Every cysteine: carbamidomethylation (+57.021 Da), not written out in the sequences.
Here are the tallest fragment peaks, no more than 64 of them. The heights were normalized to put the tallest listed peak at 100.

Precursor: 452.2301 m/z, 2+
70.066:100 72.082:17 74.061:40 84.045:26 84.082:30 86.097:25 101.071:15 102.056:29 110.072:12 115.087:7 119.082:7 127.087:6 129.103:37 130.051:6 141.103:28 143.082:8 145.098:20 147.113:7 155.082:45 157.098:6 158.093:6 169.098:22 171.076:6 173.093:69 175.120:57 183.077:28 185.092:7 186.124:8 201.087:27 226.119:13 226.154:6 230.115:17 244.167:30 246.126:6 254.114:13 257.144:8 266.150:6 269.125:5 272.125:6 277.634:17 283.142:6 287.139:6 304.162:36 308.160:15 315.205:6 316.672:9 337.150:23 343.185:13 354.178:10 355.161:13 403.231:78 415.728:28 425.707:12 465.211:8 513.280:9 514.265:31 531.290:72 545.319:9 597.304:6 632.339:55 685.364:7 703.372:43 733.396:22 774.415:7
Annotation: [(72.082, "imm(V)"), (74.061, "imm(T)"), (84.045, "imm(E-H2O)"), (101.071, "imm(Q)"), (102.056, "a(1)"), (115.087, "AA-CO internal"), (143.082, "AA internal"), (158.093, "y(1)-NH3"), (173.093, "a(2)"), (175.120, "y(1)"), (183.077, "b(2)-H2O"), (201.087, "b(2)"), (230.115, "TQ internal"), (254.114, "b(3)-H2O"), (257.144, "y(4)-H2O++"), (266.150, "y(4)++"), (272.125, "b(3)"), (287.139, "y(2)-NH3"), (304.162, "y(2)"), (308.160, "y(5)-NH3++"), (316.672, "y(5)++"), (343.185, "y(6)-H2O++"), (355.161, "b(4)-H2O"), (403.231, "y(3)"), (513.280, "y(4)-H2O"), (514.265, "y(4)-NH3"), (531.290, "y(4)"), (632.339, "y(5)"), (685.364, "y(6)-H2O"), (703.372, "y(6)"), (774.415, "y(7)")]
Rank 1: EAATQVER
Conf.: 99%
Mods: none
Calculated mass: 902.4458 Da
Precursor error: -0.1 ppm
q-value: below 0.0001
Protein: E3 ubiquitin-protein ligase (FUG_LOCUS35017, A0A2H3G0P2)
Organism: Gibberella zeae
Order not shown by the fragments: none

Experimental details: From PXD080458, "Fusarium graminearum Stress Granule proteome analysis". The origin of the sample is Fusarium graminearum. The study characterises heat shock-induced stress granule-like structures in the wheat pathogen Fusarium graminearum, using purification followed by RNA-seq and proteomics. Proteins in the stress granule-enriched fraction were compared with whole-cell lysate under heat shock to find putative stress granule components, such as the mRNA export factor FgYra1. Sample conditions: extract: stress granule-enriched fraction. Cleaved with trypsin. Tandem mass spectra were obtained on Q Exactive.